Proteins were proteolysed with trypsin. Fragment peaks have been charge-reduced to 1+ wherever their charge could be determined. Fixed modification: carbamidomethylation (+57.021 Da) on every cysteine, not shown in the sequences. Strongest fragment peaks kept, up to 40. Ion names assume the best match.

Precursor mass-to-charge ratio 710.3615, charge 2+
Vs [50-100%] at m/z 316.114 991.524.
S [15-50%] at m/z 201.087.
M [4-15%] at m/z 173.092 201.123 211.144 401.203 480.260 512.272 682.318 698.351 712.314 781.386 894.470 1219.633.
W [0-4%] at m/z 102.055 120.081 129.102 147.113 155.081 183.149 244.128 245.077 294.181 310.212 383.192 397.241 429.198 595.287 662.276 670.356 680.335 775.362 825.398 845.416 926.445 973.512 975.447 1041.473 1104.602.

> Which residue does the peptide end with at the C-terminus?
Residue: lysine (K).

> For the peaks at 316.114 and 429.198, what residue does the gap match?
The interval measures 113.084 and matches leucine or isoleucine (L/I), residue mass 113.084.

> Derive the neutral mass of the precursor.
By the relation M = (m/z − 1.00728) × 2, M is 1418.708 Da.

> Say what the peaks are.
147.113 (y1 +K), 294.181 (y2 +F), 480.260 (y3 +W), 595.287 (y4 +D), 682.318 (y5 +S), 781.386 (y6 +V), 894.470 (y7 +L), 991.524 (y8 +P), 1104.602 (y9 +I), 1219.633 (y10 +D), 201.087 (b2 +AE), 316.114 (b3 +D), 429.198 (b4 +I), 129.102 (y1-H2O), 973.512 (y8-H2O), 173.092 (a2), 401.203 (a4), 183.149 (int(IP-CO)), 211.144 (int(IP)), 245.077 (int(ED)), 310.212 (int(PLV)), 397.241 (int(PLVS)), 512.272 (int(PLVSD)), 698.351 (int(PLVSDW)), 102.055 (Imm-E), 120.081 (Imm-F)

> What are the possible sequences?
AEDIPLVSDWFK 99%

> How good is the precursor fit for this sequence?
Calc. m/z 710.3614, error +0.2 ppm.

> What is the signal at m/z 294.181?
m/z 294.181 is assigned as y2, that is, the last 2 residues (FK), charge 1+.

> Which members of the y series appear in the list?
y1, y2, y3, y4, y5, y6, y7, y8, y9 and y10.

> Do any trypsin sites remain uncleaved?
Count: 0.